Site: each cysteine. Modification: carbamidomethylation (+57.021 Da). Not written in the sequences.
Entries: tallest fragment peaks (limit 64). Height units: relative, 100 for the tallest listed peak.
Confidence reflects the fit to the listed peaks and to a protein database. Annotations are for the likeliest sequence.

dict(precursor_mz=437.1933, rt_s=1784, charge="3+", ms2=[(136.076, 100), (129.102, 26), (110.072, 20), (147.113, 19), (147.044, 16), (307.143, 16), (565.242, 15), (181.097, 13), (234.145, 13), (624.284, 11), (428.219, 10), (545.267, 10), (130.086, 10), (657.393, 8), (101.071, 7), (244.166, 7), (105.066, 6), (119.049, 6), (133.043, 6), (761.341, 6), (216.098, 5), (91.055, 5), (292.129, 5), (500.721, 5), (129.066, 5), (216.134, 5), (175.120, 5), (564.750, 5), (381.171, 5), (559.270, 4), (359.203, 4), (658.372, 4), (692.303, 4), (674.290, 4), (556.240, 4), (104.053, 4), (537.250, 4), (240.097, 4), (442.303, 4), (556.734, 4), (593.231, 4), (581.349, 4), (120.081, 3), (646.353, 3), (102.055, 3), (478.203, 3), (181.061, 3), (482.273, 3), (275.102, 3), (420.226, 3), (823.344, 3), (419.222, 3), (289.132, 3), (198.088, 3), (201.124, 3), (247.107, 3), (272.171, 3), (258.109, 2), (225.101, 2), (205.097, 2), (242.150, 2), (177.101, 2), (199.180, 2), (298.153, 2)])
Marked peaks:
| m/z | ion |
|---|---|
| 136.076 | immonium Y |
| 129.102 | y1-H2O |
| 110.072 | immonium H |
| 147.113 | y1 |
| 307.143 | y2 |
| 565.242 | y9-NH3++ |
| 624.284 | y5 |
| 130.086 | y1-NH3 |
| 101.071 | immonium Q |
| 133.043 | immonium C(cam) |
| 761.341 | y6 |
| 292.129 | b2 |
| 500.721 | y8-H2O++ |
| 564.750 | y9-H2O++ |
| 381.171 | y6++ |
| 104.053 | immonium M |
| 537.250 | y4 |
| 240.097 | internal QE-H2O |
| 102.055 | immonium E |
| 275.102 | b2-NH3 |
| 289.132 | y2-H2O |
| 258.109 | internal QE |
Candidate: YQEQHSVMCK [99%]
Modifications: only the fixed ones; Chemical formula: C54H84N16O18S2; Theoretical neutral mass: 1308.5591 Da; Error: -0.8 ppm; Source protein: Peroxisomal biogenesis factor 19 (PEX19, P40855); Location: 218-227; Residues whose order the peaks leave open: Y1-Q2, E3-Q4, V7-M8

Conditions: The biological material was derived from Homo sapiens. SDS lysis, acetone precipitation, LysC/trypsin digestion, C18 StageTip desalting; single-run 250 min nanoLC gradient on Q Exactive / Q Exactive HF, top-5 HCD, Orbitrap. Sample details: material: high-grade serous ovarian tumour tissue; clinical group: high-grade serous ovarian cancer. Proteolytic enzyme: trypsin. Fragmentation was done with HCD.